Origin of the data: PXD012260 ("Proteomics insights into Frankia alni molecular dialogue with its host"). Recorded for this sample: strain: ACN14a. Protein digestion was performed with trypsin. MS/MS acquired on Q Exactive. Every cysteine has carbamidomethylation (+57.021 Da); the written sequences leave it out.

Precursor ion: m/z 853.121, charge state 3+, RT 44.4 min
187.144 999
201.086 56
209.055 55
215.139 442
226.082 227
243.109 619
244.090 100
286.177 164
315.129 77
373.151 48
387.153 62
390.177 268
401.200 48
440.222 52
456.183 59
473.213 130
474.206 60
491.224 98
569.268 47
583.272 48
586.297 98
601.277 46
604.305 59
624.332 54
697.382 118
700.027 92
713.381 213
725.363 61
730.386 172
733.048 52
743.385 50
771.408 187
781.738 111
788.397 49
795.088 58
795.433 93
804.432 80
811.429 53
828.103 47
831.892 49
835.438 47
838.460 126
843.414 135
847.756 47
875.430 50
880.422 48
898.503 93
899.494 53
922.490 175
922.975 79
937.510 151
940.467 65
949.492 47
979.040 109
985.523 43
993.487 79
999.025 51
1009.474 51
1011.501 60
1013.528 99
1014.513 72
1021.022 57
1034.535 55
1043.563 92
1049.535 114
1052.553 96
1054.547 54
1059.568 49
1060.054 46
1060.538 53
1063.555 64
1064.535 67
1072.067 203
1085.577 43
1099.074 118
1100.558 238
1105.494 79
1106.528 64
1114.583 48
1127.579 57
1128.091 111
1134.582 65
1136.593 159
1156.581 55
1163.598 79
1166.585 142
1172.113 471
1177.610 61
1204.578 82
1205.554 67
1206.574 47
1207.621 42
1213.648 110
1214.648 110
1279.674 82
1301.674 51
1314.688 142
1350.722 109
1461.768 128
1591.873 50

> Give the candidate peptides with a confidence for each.
TLAEGEIHDKLALNDVLREHGVAG
Assignment confidence: firm

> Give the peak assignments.
a2: 187.14
AE internal: 201.09
b2: 215.14
b3: 286.18
AEGE internal: 387.15
y5: 440.22
y6: 569.27
b6-H2O: 583.27
b6: 601.28
y7: 725.36
y22+++: 781.74
y8: 838.46
y17++: 922.49
y9: 937.51
y18++: 979.04
y10-H2O: 1034.54
y19++: 1043.56
y10: 1052.55
b19++: 1059.57
y20-NH3++: 1063.56
y20++: 1072.07
y21-H2O++: 1127.58
b20++: 1128.09
y21++: 1136.59
b21++: 1156.58
y22-NH3++: 1163.60
y11: 1166.59
y22++: 1172.11
b11: 1207.62
y12: 1279.67
y13: 1350.72
y15: 1591.87